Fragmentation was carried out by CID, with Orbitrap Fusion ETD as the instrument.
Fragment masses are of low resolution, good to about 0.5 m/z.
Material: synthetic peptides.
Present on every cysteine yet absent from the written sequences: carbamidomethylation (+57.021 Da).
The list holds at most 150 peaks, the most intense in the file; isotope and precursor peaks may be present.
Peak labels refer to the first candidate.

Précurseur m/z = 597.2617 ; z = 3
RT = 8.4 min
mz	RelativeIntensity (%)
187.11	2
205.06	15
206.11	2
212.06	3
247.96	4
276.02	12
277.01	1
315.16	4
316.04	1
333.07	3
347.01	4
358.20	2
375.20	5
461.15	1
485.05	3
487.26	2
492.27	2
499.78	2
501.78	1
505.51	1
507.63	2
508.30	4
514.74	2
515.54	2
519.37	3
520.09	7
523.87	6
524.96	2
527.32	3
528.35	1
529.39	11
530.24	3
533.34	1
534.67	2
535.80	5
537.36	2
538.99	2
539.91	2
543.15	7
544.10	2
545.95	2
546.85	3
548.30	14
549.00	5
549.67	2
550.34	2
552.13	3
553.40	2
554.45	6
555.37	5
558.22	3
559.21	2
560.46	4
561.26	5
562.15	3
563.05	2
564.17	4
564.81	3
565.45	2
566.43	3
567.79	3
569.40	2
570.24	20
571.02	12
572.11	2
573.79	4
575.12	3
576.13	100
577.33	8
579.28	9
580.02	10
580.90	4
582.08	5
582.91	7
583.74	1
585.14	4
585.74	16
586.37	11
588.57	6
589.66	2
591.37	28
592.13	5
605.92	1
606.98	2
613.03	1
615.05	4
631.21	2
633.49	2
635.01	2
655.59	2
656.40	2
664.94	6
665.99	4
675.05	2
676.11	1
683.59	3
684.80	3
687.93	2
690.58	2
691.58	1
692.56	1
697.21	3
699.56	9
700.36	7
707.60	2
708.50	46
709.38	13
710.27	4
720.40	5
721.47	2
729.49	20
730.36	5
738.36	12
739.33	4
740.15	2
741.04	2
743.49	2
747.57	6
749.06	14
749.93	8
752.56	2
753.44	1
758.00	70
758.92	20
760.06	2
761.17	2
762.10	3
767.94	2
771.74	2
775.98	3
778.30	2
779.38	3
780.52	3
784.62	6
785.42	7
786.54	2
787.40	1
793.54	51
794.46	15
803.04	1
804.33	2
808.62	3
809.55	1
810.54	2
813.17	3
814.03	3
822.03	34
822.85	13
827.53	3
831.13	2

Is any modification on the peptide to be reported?
Yes (oxidation on M1).

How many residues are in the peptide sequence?
Residue count: 16.

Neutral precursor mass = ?
The value is 1788.763 Da, the product of (m/z − 1.00728) and 3.

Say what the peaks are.
333.07: y3 +QGE
708.50: y12++
758.00: y13++ +V
276.02: b3 +M(+15.99)GA
375.20: b4 +V
729.49: b13++
749.06: y13-H2O++
205.06: y2 or b2
529.39: y14+++ or b14+++
548.30: y15+++ or b15+++
793.54: y14++ or b14++
822.03: y15++ or b15++
591.37: parent-H2O+++

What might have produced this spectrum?
M(+15.99)GAVSCRQGQHTQQGE 0.99

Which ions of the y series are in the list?
y3, y12 and y13.

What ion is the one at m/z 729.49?
The peak at m/z 729.49 is assigned to b13++, which represents the first 13 residues (MGAVSCRQGQHTQ), charge 2+.

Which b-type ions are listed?
b3, b4 and b13.